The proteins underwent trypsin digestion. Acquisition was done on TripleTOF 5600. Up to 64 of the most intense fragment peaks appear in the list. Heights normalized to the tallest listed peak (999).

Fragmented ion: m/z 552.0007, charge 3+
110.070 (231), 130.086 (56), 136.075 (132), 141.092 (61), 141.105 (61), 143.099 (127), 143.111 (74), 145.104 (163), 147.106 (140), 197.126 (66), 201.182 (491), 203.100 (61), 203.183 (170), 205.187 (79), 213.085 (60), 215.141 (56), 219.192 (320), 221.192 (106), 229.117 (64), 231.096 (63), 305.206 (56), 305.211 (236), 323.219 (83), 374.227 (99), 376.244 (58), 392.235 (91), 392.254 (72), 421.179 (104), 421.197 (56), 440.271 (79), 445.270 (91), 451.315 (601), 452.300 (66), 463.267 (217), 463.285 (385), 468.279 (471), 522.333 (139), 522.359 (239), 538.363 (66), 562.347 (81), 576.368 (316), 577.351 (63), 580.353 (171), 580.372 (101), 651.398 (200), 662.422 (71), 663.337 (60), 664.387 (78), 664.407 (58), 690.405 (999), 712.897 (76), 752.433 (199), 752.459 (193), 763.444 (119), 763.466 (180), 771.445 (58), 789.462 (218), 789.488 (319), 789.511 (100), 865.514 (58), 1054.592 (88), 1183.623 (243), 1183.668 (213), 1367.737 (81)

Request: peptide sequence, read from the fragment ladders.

With a charge of 3+, the precursor at m/z 552.0007 amounts to 1652.980 Da as a neutral molecule.

y series, read from the C-terminus, beginning at water plus a proton (19.018):
y1 451.315: +432.297 = K(+304.21)
y2 522.359: +71.044 = A
y3 651.398: +129.039 = E
y4 752.433: +101.035 = T
y5 865.514: +113.081 = L/I
Intact peptide (MH+) less the final y ion: 788.47 = a stretch that the mass alone does not identify

Reading the b ions from the N-terminus, with a proton (1.007) as the start:
b2 463.285: +462.278 = a gap that may be A + S, or G + T, after taking off the terminal +304.21 (this step gives no order)
b3 576.368: +113.083 = L/I
b4 690.405: +114.037 = N
b5 789.488: +99.083 = V

These singly charged ions give only part of the sequence: {462.278}LNVLTEAK(+304.21). L = Leu or Ile.

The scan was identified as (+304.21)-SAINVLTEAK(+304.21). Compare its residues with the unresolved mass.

(+304.21)-SA weighs 462.275, for the gap of 462.278.
Its calculated mass is 1652.992 Da, and the precursor gives 1652.980.

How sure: 0.99
Identified fragments:
451.32: y1
522.36: y2
651.40: y3
752.43: y4
865.51: y5
463.29: b2
576.37: b3
690.41: b4
789.49: b5
445.27: b2-H2O
305.21: cleaved tag